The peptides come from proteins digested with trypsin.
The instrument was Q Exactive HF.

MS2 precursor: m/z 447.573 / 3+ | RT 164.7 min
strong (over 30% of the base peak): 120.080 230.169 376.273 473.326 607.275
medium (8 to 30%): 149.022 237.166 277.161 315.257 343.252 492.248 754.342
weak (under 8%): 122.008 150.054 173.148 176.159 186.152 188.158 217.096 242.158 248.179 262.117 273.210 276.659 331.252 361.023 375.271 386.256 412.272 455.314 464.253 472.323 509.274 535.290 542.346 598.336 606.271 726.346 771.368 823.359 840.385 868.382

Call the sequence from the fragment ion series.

The neutral mass calculated from the precursor m/z 447.573 and charge 3+ is 1339.697 Da.

b ladder from the N-terminus, baseline proton = 1.007:
b1 343.252: +342.245 = L/I with the terminal +229.16
b2 492.248: +148.996 = C(+45.99)
b3 607.275: +115.027 = D
b4 754.342: +147.067 = F
b5 868.382: +114.040 = N
Remainder from the last b ion to MH+ minus water: 454.31 = possibly K(+229.16) + P (order not shown)

That gives (tmt)-LC(mmts)DFN(454.31 Da); these steps do not settle the rest. I and L are not distinguished.

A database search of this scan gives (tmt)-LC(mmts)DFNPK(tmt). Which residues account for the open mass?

The gap of 454.31 is PK(tmt), calculated 454.311.
Total: 1339.703 Da calculated, 1339.697 Da from the precursor.

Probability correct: 99%
Peaks accounted for:
120.080 imm F
230.169 intact tag
237.166 y2^2+
262.117 internal-FN
315.257 a1
343.252 b1
376.273 y1
455.314 y2-H2O
464.253 a2
473.326 y2
492.248 b2
607.275 b3
726.346 a4
754.342 b4
840.385 a5
868.382 b5